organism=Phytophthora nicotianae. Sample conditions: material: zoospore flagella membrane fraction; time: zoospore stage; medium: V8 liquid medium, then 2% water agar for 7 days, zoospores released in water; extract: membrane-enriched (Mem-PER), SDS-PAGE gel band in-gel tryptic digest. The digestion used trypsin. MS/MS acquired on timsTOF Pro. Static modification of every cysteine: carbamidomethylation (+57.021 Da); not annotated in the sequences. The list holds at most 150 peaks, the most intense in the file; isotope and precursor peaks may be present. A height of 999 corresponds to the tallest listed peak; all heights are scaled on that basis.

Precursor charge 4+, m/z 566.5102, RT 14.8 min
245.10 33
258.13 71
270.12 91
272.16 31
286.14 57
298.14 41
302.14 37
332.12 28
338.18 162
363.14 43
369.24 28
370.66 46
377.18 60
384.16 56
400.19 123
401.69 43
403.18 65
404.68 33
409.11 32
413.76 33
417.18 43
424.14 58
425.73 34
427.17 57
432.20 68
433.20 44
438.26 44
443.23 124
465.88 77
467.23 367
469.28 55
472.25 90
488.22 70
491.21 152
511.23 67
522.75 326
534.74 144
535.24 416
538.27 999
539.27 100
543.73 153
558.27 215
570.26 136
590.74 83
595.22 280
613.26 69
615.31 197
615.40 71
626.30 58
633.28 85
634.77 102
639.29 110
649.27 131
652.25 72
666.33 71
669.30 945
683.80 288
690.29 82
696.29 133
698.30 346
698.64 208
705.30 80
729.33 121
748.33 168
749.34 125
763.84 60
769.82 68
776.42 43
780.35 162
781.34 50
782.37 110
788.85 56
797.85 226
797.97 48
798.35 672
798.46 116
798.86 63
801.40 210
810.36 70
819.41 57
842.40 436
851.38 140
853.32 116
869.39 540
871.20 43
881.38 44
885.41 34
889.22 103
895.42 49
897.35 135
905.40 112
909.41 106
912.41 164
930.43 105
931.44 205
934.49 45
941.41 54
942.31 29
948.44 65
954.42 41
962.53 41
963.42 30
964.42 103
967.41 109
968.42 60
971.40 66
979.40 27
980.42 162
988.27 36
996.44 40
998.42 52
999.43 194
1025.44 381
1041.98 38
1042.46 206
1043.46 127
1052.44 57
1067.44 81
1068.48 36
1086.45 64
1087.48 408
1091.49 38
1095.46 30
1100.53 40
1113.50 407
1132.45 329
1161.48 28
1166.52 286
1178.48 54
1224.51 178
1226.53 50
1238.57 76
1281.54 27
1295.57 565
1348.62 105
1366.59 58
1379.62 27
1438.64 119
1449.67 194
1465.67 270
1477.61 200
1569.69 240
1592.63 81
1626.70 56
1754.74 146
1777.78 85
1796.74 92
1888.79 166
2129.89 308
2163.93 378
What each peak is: 338.18 (y2+); 467.23 (y3+); 538.27 (y4+); 669.30 (y5+); 798.35 (y6+); 869.39 (y7+); 998.42 (y8+); 1777.78 (y15+); 698.30 (y18+++); 2163.93 (y19+); 286.14 (b3+); 1166.52 (b11+); 1465.67 (b14+); 797.85 (b15++); 1796.74 (b17+); 963.42 (b18++); 780.35 (y6-H2O+); 851.38 (y7-H2O+); 980.42 (y8-H2O+); 491.21 (y8-NH3++); 1379.62 (y12-H2O+); 1888.79 (y16-H2O+); 788.85 (b15-H2O++); 954.42 (b18-H2O++); 539.27 (y4+ 13C)
Rank 1: VADAENEHKGDVEAEMAEYR (high)
Modifications: none
Theoretical neutral mass: 2261.9859 Da
Error: +11.4 ppm
Explained intensity: 32%
Backbone bonds with an ion: 12 of 19
Observed mass: 2262.012 Da
Termini: one end was not made by the enzyme
Order not shown by the fragments: A4-E5, N6-D11, Y19-R20